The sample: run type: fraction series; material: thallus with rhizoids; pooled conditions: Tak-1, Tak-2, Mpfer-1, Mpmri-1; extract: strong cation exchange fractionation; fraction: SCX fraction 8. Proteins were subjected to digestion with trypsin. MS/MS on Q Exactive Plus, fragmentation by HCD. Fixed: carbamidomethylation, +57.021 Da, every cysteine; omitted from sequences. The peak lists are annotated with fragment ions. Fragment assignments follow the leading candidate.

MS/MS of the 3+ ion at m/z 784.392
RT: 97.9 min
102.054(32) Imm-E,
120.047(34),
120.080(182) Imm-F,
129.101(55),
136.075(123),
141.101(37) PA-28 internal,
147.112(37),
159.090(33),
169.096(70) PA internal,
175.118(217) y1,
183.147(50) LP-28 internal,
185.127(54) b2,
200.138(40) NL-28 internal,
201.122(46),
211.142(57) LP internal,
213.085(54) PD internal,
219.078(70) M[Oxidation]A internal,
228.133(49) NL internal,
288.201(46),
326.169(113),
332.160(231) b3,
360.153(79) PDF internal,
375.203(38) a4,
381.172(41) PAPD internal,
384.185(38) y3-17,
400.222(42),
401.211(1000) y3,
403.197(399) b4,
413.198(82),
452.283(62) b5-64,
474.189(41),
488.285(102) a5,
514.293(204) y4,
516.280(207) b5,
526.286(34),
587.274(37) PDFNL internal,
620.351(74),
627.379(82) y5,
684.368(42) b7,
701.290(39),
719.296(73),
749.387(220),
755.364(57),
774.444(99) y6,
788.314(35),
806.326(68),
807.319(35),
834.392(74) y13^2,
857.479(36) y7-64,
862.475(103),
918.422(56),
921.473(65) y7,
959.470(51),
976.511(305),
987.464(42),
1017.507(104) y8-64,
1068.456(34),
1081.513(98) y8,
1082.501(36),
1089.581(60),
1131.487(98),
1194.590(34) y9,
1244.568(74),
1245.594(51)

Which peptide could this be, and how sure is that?
1. ALM[Oxidation]ALPAPDFNLCM[Oxidation]FLIPER | very high